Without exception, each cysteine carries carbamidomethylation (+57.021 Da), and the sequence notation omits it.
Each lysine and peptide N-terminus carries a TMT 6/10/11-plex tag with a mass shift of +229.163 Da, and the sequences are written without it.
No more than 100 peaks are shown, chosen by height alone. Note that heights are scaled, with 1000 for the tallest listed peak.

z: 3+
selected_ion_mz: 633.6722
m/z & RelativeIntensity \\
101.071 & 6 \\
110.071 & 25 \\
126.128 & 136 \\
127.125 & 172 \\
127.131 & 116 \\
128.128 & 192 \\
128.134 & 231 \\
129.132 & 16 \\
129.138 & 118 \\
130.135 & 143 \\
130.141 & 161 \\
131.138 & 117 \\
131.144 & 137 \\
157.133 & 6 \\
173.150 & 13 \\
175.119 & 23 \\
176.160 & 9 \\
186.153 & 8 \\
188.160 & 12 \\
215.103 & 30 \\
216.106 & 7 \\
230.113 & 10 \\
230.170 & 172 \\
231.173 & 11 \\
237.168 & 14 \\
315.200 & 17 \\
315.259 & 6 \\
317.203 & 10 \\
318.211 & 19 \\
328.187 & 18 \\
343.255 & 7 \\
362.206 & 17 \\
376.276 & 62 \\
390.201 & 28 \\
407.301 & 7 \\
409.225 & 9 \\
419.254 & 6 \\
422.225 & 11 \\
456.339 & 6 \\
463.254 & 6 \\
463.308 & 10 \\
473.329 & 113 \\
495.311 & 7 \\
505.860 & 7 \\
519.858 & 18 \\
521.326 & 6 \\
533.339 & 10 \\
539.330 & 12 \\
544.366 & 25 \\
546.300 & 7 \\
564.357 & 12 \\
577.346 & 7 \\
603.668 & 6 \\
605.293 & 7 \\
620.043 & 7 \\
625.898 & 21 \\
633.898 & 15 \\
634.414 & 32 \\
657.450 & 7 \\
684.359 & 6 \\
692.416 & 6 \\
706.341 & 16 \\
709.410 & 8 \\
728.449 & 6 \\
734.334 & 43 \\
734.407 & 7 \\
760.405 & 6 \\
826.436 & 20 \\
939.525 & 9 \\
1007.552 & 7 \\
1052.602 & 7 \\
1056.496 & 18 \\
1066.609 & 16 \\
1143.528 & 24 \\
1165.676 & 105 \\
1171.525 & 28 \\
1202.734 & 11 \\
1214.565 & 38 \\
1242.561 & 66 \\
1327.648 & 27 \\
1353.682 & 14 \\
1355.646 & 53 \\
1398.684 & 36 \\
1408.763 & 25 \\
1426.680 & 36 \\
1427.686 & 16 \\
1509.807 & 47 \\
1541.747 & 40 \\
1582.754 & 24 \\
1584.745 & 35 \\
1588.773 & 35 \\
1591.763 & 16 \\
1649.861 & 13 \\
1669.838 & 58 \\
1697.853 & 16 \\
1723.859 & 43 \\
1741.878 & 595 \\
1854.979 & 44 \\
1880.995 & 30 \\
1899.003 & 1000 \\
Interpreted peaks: nothing assigned
Potential peptides: not identified

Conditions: The material is from Homo sapiens. Sample details: material: esophageal biopsy; multiplexed: Barrett's esophagus, paired adjacent normal and non-Barrett's control biopsies. Digested with trypsin. What were the spectra measured on? Q Exactive HF-X. Multiply charged fragments may be listed at their singly charged m/z, since the data were charge-deconvoluted.